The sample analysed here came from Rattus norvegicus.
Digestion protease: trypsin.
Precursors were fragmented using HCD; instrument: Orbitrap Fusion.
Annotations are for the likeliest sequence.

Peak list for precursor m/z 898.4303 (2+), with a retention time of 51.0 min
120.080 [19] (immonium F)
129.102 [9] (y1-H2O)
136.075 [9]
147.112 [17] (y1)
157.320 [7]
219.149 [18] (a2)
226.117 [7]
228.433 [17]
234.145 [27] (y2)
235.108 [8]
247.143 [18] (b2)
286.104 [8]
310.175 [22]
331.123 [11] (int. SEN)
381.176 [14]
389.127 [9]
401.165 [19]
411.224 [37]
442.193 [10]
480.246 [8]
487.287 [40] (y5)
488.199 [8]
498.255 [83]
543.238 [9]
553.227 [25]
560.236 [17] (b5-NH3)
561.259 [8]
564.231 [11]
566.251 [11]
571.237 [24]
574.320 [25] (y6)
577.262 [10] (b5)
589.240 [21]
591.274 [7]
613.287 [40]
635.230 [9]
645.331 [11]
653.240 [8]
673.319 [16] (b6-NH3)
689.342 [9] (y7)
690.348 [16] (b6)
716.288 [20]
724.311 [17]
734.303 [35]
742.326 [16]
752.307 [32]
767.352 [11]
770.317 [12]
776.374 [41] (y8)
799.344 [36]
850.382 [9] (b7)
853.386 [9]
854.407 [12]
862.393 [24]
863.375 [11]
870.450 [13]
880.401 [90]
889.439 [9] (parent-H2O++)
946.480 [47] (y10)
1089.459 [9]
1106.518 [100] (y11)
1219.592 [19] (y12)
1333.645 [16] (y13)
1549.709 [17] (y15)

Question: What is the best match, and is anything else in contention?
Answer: VFSENIC[Carbamidomethyl]GLSDSPGVSK (confidence 99%)

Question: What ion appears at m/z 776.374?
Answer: The ion at m/z 776.374 is y8, corresponding to the last 8 residues (SDSPGVSK), charge 1+.